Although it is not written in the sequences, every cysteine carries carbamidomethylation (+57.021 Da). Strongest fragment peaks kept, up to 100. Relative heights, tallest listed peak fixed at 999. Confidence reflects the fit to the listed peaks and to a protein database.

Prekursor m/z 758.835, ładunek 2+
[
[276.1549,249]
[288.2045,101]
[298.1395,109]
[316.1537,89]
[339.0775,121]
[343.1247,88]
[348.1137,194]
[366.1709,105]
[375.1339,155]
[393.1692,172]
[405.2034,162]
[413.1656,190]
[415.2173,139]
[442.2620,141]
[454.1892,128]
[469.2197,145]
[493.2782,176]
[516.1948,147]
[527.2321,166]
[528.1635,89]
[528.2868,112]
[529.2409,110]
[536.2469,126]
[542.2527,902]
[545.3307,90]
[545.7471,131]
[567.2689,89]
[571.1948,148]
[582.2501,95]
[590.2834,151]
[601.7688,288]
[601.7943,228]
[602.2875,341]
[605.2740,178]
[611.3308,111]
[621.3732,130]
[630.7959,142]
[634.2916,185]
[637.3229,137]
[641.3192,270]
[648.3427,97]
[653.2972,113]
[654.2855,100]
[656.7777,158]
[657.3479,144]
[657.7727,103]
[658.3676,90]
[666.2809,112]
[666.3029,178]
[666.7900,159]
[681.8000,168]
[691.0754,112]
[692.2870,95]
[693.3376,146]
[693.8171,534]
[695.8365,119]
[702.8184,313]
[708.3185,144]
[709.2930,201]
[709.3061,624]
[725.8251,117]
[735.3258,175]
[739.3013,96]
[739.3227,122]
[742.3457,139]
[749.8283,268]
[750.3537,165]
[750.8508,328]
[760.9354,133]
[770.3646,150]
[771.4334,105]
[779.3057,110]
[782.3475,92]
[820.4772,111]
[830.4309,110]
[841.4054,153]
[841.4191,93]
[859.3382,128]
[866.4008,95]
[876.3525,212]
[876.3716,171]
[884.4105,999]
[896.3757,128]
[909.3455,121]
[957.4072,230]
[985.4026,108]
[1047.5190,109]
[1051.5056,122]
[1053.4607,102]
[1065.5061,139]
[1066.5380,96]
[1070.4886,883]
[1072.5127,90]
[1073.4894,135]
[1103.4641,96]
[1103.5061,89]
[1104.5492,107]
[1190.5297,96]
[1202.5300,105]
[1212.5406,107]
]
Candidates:
1. VSEMWNEVHEEK (99%)
Mods: none | Share of listed intensity explained: 34% | Stretches of unproven order: S2-E3, E11-K12
Peak labels:
y2 276.1549
b3-H2O 298.1395
b3 316.1537
y3 405.2034
y8-NH3(2+) 527.2321
internal WNEV 529.2409
y4 542.2527
y5 641.3192
y10-H2O(2+) 656.7777
y11(2+) 709.3061
prec-H2O(2+) 749.8283
y6 770.3646
b7-NH3 859.3382
y7-H2O 866.4008
b7 876.3525
y7 884.4105
b8-H2O 957.4072
y8-NH3 1053.4607
y8 1070.4886

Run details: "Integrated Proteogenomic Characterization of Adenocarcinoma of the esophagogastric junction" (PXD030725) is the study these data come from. Sample from Homo sapiens. Recorded for this sample: material: esophagogastric junction tissue. Enzyme used for proteolysis: trypsin. Acquisition was done on autoflex.